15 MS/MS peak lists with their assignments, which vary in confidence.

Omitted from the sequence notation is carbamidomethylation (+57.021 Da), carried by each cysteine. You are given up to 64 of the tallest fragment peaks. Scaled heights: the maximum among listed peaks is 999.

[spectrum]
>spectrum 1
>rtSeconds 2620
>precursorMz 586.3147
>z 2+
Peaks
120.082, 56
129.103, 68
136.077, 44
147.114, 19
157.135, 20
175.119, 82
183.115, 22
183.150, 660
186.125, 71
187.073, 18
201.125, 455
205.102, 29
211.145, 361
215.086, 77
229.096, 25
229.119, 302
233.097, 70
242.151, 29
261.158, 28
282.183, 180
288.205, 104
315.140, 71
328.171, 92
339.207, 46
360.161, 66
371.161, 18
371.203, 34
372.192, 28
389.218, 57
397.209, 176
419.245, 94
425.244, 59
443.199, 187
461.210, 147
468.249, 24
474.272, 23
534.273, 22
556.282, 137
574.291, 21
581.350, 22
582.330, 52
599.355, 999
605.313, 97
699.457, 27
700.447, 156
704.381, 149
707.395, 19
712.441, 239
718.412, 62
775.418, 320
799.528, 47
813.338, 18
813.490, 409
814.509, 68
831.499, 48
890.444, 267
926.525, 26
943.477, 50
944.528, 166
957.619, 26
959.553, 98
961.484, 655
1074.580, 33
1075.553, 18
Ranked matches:
1. PIAN(+0.98)AVADMLR: almost certain, 99%
Organism: Homo sapiens
Observed mass: 1170.615 Da
Annotated peaks:
175.119: y1+
288.205: y2+
419.245: y3+
534.273: y4+
605.313: y5+
704.381: y6+
775.418: y7+
890.444: y8+
961.484: y9+
211.145: b2+
282.183: b3+
397.209: b4+
468.249: b5+
943.477: y9-H2O+
183.150: a2+
187.073: AN(+0.98) internal
242.151: AVA internal
360.161: DML internal

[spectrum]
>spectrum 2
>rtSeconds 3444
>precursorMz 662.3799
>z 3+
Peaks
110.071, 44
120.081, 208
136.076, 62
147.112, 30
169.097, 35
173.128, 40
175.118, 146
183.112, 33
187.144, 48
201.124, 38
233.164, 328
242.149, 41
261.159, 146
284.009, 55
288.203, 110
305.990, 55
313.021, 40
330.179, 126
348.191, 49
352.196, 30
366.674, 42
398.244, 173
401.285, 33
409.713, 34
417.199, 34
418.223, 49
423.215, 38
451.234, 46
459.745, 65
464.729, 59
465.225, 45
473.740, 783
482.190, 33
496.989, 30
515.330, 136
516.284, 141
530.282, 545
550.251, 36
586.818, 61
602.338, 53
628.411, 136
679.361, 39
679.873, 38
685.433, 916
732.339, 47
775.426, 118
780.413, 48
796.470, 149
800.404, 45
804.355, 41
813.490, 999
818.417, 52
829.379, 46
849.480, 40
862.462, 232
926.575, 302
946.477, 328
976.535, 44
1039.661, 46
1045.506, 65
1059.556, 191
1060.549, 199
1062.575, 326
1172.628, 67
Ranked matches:
1. LTHLHSEQLLQGLNLLR: almost certain, 99%
Organism: Homo sapiens
Observed mass: 1984.118 Da
Annotated peaks:
175.118: y1+
288.203: y2+
401.285: y3+
515.330: y4+
628.411: y5+
685.433: y6+
813.490: y7+
926.575: y8+
1039.661: y9+
352.196: b3+
602.338: b5+
818.417: b7+
409.713: b7++
946.477: b8+
473.740: b8++
1059.556: b9+
530.282: b9++
1172.628: b10+
586.818: b10++
679.361: b12++
849.480: b15++
796.470: y7-NH3+
800.404: b7-H2O+
464.729: b8-H2O++
465.225: b8-NH3++
187.144: a2+
242.149: QL internal
110.071: imm. H

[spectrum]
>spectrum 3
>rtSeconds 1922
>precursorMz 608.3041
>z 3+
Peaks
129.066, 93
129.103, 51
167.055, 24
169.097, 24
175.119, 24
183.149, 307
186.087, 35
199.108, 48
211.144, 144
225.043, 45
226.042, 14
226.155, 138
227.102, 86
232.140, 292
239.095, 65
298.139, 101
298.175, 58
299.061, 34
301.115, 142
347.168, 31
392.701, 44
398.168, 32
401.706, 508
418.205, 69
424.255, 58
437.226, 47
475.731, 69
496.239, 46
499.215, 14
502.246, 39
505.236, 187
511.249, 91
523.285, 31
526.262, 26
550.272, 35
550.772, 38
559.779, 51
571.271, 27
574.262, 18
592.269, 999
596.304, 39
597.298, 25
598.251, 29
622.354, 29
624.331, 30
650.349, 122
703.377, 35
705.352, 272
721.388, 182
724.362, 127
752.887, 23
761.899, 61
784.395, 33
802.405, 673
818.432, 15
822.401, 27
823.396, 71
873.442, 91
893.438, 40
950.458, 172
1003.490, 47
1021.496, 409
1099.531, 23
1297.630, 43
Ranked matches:
1. GAGDPKPTPEAPISSADGR: almost certain, 99%
Organism: Homo sapiens
Observed mass: 1821.890 Da
Annotated peaks:
175.119: y1+
232.140: y2+
347.168: y3+
418.205: y4+
505.236: y5+
592.269: y6+
705.352: y7+
802.405: y8+
401.706: y8++
873.442: y9+
437.226: y9++
1099.531: y11+
550.272: y11++
1297.630: y13+
761.899: y15++
129.066: b2+
186.087: b3+
301.115: b4+
398.168: b5+
526.262: b6+
724.362: b8+
950.458: b10+
475.731: b10++
1021.496: b11+
511.249: b11++
559.779: b12++
574.262: y6-H2O+
784.395: y8-H2O+
392.701: y8-H2O++
752.887: y15-H2O++
1003.490: b11-H2O+
502.246: b11-H2O++
550.772: b12-H2O++
169.097: AP internal
183.149: PI-CO internal
199.108: PT internal
211.144: PI internal
226.155: PK internal
227.102: PE internal
298.139: PEA internal
298.175: PIS internal
424.255: PKPT internal
496.239: PTPEA internal
571.271: PISSAD internal
650.349: PKPTPE internal

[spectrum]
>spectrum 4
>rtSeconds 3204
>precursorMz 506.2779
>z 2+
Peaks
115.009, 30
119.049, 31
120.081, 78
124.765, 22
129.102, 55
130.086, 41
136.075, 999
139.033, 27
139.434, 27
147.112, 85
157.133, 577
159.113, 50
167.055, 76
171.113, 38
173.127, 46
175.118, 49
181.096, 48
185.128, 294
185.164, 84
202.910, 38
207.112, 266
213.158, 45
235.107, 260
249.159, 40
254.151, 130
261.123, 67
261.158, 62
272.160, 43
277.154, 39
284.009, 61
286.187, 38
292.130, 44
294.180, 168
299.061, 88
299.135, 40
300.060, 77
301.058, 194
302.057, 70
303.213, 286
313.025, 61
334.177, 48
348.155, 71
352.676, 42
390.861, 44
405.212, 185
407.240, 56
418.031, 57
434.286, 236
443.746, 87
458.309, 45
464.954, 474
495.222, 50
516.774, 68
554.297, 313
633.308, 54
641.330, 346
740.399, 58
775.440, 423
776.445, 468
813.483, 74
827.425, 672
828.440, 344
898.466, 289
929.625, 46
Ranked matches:
1. LASVSPYFK: almost certain, 99%
Organism: Homo sapiens
Observed mass: 1010.541 Da
Annotated peaks:
147.112: y1+
294.180: y2+
554.297: y4+
641.330: y5+
740.399: y6+
827.425: y7+
898.466: y8+
185.128: b2+
272.160: b3+
129.102: y1-H2O+
130.086: y1-NH3+
277.154: y2-NH3+
405.212: y7-H2O++
254.151: b3-H2O+
157.133: a2+
261.123: PY internal
348.155: SPY internal
495.222: SPYF internal
120.081: imm. F
136.075: imm. Y

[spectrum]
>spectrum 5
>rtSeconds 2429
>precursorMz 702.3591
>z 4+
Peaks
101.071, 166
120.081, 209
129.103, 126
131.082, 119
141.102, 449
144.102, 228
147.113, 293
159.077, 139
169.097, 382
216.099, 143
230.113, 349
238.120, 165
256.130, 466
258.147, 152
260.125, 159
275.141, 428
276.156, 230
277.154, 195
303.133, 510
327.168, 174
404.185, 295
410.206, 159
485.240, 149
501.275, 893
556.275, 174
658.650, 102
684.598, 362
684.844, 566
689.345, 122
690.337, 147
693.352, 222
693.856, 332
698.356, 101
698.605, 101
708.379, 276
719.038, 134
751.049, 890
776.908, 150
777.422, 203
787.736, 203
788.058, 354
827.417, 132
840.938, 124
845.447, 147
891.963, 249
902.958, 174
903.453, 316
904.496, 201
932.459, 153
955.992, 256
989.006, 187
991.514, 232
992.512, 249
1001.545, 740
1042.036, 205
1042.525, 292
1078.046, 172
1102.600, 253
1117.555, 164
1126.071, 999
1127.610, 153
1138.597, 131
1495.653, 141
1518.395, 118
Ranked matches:
1. APSATQPATAETQHIADQVRSQLEEK: highly likely, 90%
Organism: Homo sapiens
Observed mass: 2805.407 Da
Annotated peaks:
147.113: y1+
276.156: y2+
708.379: y12++
776.908: y13++
840.938: y14++
955.992: y16++
991.514: y17++
1042.036: y18++
1126.071: y20++
751.049: y20+++
827.417: y22+++
684.598: y25++++
169.097: b2+
256.130: b3+
327.168: b4+
556.275: b6+
129.103: y1-H2O+
258.147: y2-H2O+
1117.555: y20-NH3++
238.120: b3-H2O+
410.206: b5-H2O+
141.102: a2+
260.125: SAT internal
485.240: PSATQ internal
101.071: imm. Q
684.844: y25++++ iso1

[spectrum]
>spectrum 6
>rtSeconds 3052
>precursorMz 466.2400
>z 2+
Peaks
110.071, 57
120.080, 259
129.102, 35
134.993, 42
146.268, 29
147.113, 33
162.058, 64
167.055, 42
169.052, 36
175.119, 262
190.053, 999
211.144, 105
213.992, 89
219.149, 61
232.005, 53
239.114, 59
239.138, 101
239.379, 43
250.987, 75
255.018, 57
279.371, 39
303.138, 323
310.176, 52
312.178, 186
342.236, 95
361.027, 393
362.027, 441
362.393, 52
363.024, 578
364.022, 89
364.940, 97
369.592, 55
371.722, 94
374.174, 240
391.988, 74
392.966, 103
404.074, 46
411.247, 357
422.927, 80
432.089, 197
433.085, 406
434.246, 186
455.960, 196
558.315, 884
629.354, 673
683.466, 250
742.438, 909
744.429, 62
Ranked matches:
1. (+42.01)-M(+15.99)LAFVHR: highly likely, 90%
Organism: Homo sapiens
Observed mass: 930.465 Da
Annotated peaks:
175.119: y1+
312.178: y2+
411.247: y3+
558.315: y4+
629.354: y5+
742.438: y6+
371.722: y6++
190.053: b1+
303.138: b2+
374.174: b3+
239.138: b2-CH4SO+
310.176: b3-CH4SO+
162.058: a1+
434.246: prec-CH4SO++
110.071: imm. H
120.080: imm. F

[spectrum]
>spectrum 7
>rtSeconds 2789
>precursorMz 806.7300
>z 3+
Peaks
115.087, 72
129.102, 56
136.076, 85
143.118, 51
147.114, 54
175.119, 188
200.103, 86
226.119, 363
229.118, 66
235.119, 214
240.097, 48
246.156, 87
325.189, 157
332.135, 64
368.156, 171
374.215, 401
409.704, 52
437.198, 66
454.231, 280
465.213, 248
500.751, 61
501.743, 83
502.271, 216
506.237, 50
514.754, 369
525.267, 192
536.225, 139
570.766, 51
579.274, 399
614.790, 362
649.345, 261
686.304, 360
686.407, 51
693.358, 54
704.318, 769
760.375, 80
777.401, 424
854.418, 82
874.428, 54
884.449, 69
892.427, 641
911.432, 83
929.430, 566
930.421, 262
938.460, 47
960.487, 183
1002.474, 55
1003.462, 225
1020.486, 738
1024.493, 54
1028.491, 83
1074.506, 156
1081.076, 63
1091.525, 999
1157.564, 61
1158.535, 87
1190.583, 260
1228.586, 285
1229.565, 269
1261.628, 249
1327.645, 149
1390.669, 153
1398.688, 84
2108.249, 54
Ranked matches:
1. HPDWPAPQVEAVAQDQFQGAAR: almost certain, 99%
Organism: Homo sapiens
Observed mass: 2417.168 Da
Annotated peaks:
175.119: y1+
246.156: y2+
374.215: y4+
502.271: y5+
649.345: y6+
777.401: y7+
892.427: y8+
1020.486: y9+
1091.525: y10+
1190.583: y11+
1261.628: y12+
1390.669: y13+
235.119: b2+
536.225: b4+
704.318: b6+
929.430: b8+
465.213: b8++
1028.491: b9+
514.754: b9++
579.274: b10++
1228.586: b11+
614.790: b11++
1327.645: b12+
1398.688: b13+
760.375: y7-NH3+
874.428: y8-H2O+
1002.474: y9-H2O+
1003.462: y9-NH3+
501.743: y9-H2O++
1074.506: y10-NH3+
884.449: y17-H2O++
332.135: b3-H2O+
686.304: b6-H2O+
506.237: b9-NH3++
570.766: b10-NH3++
200.103: AQ internal
226.119: PQ internal
229.118: VE internal
325.189: PQV internal
454.231: PQVE internal
525.267: PQVEA internal

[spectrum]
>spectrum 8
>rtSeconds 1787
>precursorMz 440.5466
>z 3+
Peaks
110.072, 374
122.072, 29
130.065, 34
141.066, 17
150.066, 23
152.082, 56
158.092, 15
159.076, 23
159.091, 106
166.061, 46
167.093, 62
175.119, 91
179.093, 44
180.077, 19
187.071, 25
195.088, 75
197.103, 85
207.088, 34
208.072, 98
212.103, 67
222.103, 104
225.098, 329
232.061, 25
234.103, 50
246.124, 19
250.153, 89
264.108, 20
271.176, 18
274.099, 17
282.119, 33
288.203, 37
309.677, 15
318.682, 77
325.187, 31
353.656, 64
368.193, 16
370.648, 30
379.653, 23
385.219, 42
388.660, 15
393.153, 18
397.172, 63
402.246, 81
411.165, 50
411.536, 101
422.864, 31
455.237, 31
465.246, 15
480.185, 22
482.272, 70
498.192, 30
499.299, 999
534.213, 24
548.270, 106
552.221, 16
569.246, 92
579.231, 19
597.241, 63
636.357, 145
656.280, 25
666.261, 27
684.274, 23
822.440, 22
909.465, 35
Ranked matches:
1. SHGESWHPNLR: almost certain, 99%
Organism: Homo sapiens
Observed mass: 1318.618 Da
Annotated peaks:
175.119: y1+
288.203: y2+
402.246: y3+
499.299: y4+
250.153: y4++
636.357: y5+
318.682: y5++
822.440: y6+
909.465: y7+
455.237: y7++
548.270: y9++
411.536: y10+++
225.098: b2+
282.119: b3+
411.165: b4+
498.192: b5+
684.274: b6+
158.092: y1-NH3+
271.176: y2-NH3+
385.219: y3-NH3+
482.272: y4-NH3+
207.088: b2-H2O+
264.108: b3-H2O+
393.153: b4-H2O+
480.185: b5-H2O+
666.261: b6-H2O+
197.103: a2+
656.280: a6+
159.076: GE-CO internal
167.093: HG-CO internal
187.071: GE internal
195.088: HG internal
212.103: PN internal
325.187: PNL internal
110.072: imm. H
159.091: imm. W

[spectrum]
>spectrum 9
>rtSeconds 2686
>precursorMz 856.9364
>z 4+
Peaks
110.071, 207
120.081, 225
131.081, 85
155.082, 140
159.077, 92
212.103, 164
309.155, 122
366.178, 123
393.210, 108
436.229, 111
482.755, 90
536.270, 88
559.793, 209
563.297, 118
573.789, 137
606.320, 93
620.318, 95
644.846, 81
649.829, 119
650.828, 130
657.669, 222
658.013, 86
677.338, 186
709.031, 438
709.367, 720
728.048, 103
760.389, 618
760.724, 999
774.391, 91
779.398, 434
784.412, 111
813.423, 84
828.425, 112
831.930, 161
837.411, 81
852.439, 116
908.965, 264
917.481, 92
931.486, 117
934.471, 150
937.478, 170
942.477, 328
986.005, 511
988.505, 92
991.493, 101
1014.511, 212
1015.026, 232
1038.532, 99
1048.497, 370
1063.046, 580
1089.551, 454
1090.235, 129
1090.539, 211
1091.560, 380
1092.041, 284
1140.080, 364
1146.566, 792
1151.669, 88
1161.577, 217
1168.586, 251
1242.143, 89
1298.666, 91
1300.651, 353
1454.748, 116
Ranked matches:
1. SAPGHLGGPPAFGPGPGPGPGPGPIHIGGPPGFASSSGK: almost certain, 99%
Organism: Homo sapiens
Observed mass: 3423.716 Da
Annotated peaks:
536.270: y6+
837.411: y9+
934.471: y10+
991.493: y11+
1048.497: y12+
1161.577: y13+
1298.666: y14+
649.829: y14++
831.930: y18++
908.965: y20++
606.320: y20+++
937.478: y21++
986.005: y22++
657.669: y22+++
1014.511: y23++
1063.046: y24++
709.031: y24+++
1091.560: y25++
728.048: y25+++
1140.080: y26++
760.389: y26+++
1168.586: y27++
779.398: y27+++
1242.143: y28++
828.425: y28+++
159.077: b2+
563.297: b6+
620.318: b7+
677.338: b8+
774.391: b9+
436.229: b10++
942.477: b11+
1089.551: b12+
1146.566: b13+
573.789: b13++
1300.651: b15+
650.828: b15++
131.081: a2+
852.439: prec-H2O++++
155.082: PG internal
212.103: GGP internal
309.155: GGPP internal
110.071: imm. H
120.081: imm. F
709.367: y24+++ iso1
760.724: y26+++ iso1

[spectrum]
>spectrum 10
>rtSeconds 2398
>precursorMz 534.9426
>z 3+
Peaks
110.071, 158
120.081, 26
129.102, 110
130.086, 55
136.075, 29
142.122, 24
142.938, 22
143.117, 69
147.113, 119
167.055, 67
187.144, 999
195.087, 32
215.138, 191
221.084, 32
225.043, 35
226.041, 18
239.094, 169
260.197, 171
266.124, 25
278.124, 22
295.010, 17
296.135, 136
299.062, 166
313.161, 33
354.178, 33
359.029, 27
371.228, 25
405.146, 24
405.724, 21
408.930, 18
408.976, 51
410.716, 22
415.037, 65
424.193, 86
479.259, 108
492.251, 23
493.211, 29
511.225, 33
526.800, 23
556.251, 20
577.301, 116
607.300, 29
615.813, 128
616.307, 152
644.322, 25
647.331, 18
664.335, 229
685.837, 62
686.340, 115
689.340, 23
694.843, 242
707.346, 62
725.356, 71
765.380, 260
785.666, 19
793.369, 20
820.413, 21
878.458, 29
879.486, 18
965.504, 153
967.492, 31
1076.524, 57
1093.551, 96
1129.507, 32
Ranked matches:
1. TLTGHQSLTSGMELK: almost certain, 99%
Organism: Homo sapiens
Observed mass: 1601.806 Da
Annotated peaks:
147.113: y1+
260.197: y2+
577.301: y5+
664.335: y6+
765.380: y7+
878.458: y8+
965.504: y9+
1093.551: y10+
615.813: y11++
644.322: y12++
694.843: y13++
215.138: b2+
725.356: b7+
129.102: y1-H2O+
130.086: y1-NH3+
371.228: y3-H2O+
1076.524: y10-NH3+
607.300: y11-NH3++
685.837: y13-H2O++
686.340: y13-NH3++
492.251: b5-H2O+
707.346: b7-H2O+
354.178: b7-H2O++
410.716: b8-H2O++
187.144: a2+
195.087: GH internal
266.124: HQ internal
278.124: TGH-H2O internal
296.135: TGH internal
405.146: SGME internal
424.193: TGHQ internal
110.071: imm. H

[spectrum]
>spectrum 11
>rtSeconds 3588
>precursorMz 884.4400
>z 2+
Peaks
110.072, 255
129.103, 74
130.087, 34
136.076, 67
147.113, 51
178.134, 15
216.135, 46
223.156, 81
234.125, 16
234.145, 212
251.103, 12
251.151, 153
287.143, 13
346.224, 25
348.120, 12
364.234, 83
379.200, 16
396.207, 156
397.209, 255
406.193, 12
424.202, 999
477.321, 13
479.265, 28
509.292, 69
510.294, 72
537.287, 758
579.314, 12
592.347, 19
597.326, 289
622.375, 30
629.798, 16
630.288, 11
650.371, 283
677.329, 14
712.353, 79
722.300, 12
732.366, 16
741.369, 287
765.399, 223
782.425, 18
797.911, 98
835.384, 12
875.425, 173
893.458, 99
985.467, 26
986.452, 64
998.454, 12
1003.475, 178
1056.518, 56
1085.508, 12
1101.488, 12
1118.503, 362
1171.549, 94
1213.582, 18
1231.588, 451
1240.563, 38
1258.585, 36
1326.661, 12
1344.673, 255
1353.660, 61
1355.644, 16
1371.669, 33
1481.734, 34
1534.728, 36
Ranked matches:
1. (+42.01)-MLHLIDQYDSLYSK: almost certain, 99%
Organism: Homo sapiens
Observed mass: 1766.865 Da
Annotated peaks:
147.113: y1+
234.145: y2+
397.209: y3+
510.294: y4+
597.326: y5+
712.353: y6+
875.425: y7+
1003.475: y8+
1118.503: y9+
1231.588: y10+
1344.673: y11+
1481.734: y12+
741.369: y12++
797.911: y13++
287.143: b2+
424.202: b3+
537.287: b4+
650.371: b5+
765.399: b6+
893.458: b7+
1056.518: b8+
1171.549: b9+
1258.585: b10+
629.798: b10++
1371.669: b11+
1534.728: b12+
129.103: y1-H2O+
130.087: y1-NH3+
216.135: y2-H2O+
379.200: y3-H2O+
579.314: y5-H2O+
985.467: y8-H2O+
986.452: y8-NH3+
1213.582: y10-H2O+
1326.661: y11-H2O+
732.366: y12-H2O++
406.193: b3-H2O+
1240.563: b10-H2O+
1353.660: b11-H2O+
677.329: b11-H2O++
396.207: a3+
509.292: a4+
622.375: a5+
223.156: LH-CO internal
251.103: YS internal
251.151: LH internal
364.234: LHL internal
477.321: LHLI internal
479.265: HLID internal
110.072: imm. H
136.076: imm. Y

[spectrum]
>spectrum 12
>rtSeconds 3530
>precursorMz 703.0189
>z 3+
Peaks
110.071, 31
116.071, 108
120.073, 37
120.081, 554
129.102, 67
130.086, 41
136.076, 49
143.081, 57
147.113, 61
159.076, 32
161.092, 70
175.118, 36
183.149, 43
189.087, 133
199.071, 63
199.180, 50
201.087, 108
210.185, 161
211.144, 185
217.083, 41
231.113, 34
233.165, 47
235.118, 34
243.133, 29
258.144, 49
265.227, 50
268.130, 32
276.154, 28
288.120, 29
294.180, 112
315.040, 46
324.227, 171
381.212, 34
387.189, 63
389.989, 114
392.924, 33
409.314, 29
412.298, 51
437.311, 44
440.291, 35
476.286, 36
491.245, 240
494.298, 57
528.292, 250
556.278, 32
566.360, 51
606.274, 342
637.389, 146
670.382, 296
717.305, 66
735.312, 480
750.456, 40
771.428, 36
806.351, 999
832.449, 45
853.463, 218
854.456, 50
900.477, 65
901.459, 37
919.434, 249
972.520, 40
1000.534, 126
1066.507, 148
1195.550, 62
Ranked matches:
1. STPLLLEASEFLAEDSQEK: almost certain, 99%
Organism: Homo sapiens
Observed mass: 2106.035 Da
Annotated peaks:
147.113: y1+
276.154: y2+
491.245: y4+
606.274: y5+
735.312: y6+
806.351: y7+
919.434: y8+
1066.507: y9+
1195.550: y10+
189.087: b2+
129.102: y1-H2O+
130.086: y1-NH3+
387.189: y3-NH3+
717.305: y6-H2O+
268.130: b3-H2O+
381.212: b4-H2O+
494.298: b5-H2O+
161.092: a2+
258.144: a3+
159.076: AS internal
183.149: PL-CO internal
199.071: SE-H2O internal
201.087: EA internal
211.144: PL internal
217.083: SE internal
243.133: LE internal
288.120: EAS internal
324.227: PLL internal
437.311: PLLL internal
637.389: PLLLEA internal
120.081: imm. F

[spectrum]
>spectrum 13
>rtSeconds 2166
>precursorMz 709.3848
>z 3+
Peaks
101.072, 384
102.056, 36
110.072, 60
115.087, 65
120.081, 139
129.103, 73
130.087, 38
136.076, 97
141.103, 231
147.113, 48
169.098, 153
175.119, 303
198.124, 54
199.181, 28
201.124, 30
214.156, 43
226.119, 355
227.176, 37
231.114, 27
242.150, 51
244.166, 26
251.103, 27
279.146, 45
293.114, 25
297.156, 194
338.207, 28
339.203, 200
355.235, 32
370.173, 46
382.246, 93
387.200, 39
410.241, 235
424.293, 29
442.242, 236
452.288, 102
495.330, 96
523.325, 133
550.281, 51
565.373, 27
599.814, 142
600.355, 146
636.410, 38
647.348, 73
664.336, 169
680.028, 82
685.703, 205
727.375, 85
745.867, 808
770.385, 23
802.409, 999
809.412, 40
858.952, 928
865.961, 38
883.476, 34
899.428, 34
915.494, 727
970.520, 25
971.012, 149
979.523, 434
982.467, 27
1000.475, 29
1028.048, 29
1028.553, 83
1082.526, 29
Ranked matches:
1. APKLLIYSNNQ(+0.98)RPSGVPDR: about even, 60%
2. APKLLIYSN(+0.98)NQRPSGVPDR: less likely, 20%
3. APKLLIYSNN(+0.98)QRPSGVPDR: less likely, 20%
The peaks do not settle the modification site.
Observed mass: 2125.133 Da
Annotated peaks under the best match:
175.119: y1+
387.200: y3+
727.375: y7+
883.476: y8+
442.242: y8++
745.867: y13++
802.409: y14++
858.952: y15++
915.494: y16++
979.523: y17++
1028.048: y18++
685.703: y18+++
169.098: b2+
370.173: y3-NH3+
970.520: y17-H2O++
971.012: y17-NH3++
141.103: a2+
199.181: LL-CO internal
227.176: LL internal
251.103: YS internal
136.076: imm. Y

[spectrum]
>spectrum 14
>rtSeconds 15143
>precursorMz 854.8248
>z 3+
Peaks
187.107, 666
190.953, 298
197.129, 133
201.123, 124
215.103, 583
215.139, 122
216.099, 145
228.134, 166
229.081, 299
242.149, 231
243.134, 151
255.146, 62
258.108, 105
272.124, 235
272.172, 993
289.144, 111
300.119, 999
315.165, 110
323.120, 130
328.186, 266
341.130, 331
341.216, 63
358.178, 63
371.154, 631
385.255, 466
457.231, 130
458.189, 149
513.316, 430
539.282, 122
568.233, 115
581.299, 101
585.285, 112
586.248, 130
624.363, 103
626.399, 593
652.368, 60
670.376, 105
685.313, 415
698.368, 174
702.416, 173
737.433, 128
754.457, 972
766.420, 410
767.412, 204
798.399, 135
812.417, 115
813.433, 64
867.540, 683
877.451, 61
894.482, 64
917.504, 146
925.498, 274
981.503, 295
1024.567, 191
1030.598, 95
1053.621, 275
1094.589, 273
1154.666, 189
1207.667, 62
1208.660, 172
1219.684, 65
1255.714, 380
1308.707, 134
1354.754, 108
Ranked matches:
1. (+42.01)-IKDVIEQLNLVTTWLQLQIPR: highly likely, 90%
Organism: Homo sapiens
Observed mass: 2561.453 Da
Annotated peaks:
272.172: y2+
385.255: y3+
513.316: y4+
626.399: y5+
754.457: y6+
867.540: y7+
1053.621: y8+
1154.666: y9+
1255.714: y10+
255.146: y2-NH3+
737.433: y6-NH3+
328.186: DVI internal
341.216: LNL internal
457.231: DVIE internal

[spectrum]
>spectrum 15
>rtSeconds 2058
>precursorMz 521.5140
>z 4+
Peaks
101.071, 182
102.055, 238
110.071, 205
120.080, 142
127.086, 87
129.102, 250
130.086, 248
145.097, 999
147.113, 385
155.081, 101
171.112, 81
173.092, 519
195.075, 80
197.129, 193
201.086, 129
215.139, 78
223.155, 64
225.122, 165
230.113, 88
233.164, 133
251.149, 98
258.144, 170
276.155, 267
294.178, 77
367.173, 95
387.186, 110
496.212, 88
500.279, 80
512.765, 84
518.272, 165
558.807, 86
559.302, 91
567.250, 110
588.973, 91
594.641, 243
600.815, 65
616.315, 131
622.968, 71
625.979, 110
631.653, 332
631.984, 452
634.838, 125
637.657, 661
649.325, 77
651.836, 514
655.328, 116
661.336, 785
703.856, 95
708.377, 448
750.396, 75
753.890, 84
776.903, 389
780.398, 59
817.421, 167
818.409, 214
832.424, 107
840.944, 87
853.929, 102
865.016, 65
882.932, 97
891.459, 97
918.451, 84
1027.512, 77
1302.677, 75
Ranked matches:
1. TAETQHIADQVRSQLEEK: almost certain, 99%
Organism: Homo sapiens
Observed mass: 2082.027 Da
Annotated peaks:
147.113: y1+
276.155: y2+
558.807: y9++
616.315: y10++
1302.677: y11+
651.836: y11++
708.377: y12++
776.903: y13++
518.272: y13+++
840.944: y14++
891.459: y15++
594.641: y15+++
637.657: y16+++
661.336: y17+++
173.092: b2+
129.102: y1-H2O+
130.086: y1-NH3+
258.144: y2-H2O+
387.186: y3-H2O+
832.424: y14-NH3++
155.081: b2-H2O+
145.097: a2+
201.086: AE internal
223.155: HI-CO internal
230.113: TQ internal
251.149: HI internal
367.173: TQH internal
496.212: ETQH internal
101.071: imm. Q
102.055: imm. E
110.071: imm. H

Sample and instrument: Sample species: Homo sapiens. Fragmentation by HCD.